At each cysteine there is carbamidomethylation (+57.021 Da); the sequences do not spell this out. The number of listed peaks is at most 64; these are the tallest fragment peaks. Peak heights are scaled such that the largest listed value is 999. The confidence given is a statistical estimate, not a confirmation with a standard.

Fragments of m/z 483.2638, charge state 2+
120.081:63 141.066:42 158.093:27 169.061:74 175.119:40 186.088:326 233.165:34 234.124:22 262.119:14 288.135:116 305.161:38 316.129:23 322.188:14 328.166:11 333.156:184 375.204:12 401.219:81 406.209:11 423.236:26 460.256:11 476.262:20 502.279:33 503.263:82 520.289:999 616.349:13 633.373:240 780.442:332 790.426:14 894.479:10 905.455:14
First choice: ANFLPTFR, 99%
Mods: none; Formula: C46H68N12O11; Matched intensity: 88%; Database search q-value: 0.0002; From protein: Protein transport protein Sec31A isoform X1 (LOC113497802, A0A7E5VYH3); Species: Trichoplusia ni; Stretches of unproven order: none
Assignments:
120.081 63 immonium F
141.066 42 unassigned
158.093 27 a2
169.061 74 b2-NH3
175.119 40 y1
186.088 326 b2
233.165 34 unassigned
234.124 22 internal NF-CO
262.119 14 internal NF
288.135 116 unassigned
305.161 38 a3
316.129 23 b3-NH3
322.188 14 y2
328.166 11 unassigned
333.156 184 b3
375.204 12 internal NFL
401.219 81 unassigned
406.209 11 y3-NH3
423.236 26 y3
460.256 11 unassigned
476.262 20 unassigned
502.279 33 y4-H2O
503.263 82 y4-NH3
520.289 999 y4
616.349 13 y5-NH3
633.373 240 y5
780.442 332 y6
790.426 14 unassigned
894.479 10 y7
905.455 14 unassigned

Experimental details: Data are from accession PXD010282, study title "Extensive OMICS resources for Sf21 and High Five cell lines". Species in the dataset: Spodoptera frugiperda and Trichoplusia ni. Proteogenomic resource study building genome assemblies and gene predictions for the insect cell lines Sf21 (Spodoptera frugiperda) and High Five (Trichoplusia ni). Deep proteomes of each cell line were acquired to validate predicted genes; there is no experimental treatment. The sample: strain: High Five; material: cells; extract: tryptic peptides, high pH reversed-phase prefractionated; method: MaxQuant Andromeda peak list, HCD FTMS. enzyme=trypsin. Note that fragments of known charge are reported as if singly charged.